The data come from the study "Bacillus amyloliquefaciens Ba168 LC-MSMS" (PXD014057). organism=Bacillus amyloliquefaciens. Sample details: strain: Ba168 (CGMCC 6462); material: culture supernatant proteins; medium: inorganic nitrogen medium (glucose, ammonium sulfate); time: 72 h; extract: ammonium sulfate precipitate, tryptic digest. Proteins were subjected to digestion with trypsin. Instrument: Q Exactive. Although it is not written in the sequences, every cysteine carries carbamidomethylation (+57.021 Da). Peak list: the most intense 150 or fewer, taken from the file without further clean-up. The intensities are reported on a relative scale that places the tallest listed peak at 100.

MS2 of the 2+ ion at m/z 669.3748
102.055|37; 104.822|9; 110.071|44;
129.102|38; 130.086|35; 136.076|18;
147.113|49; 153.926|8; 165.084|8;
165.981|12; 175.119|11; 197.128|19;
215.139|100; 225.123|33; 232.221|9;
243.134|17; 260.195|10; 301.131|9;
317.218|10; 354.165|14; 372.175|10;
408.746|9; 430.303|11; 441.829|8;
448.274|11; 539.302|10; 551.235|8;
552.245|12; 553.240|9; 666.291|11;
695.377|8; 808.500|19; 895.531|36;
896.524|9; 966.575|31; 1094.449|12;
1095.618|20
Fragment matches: {"147.113": "y1 +K", "260.195": "y2 +I", "317.218": "y3 +G", "430.303": "y4 +L", "808.500": "y8", "895.531": "y9 +S", "448.274": "y9(2+)", "966.575": "y10 +A", "1095.618": "y11 +E", "243.134": "b2 +EL", "372.175": "b3 +E", "129.102": "y1-H2O", "130.086": "y1-NH3", "539.302": "y11-H2O(2+)", "225.123": "b2-H2O", "354.165": "b3-H2O", "102.055": "a1", "215.139": "a2", "110.071": "imm. H"}
Candidate sequences:
1. ELEASGAHILGIK: almost certain
Modifications: none; Formula: C59H100N16O19; Mass error: -0.0 ppm; Cleavages seen: 8 of 12; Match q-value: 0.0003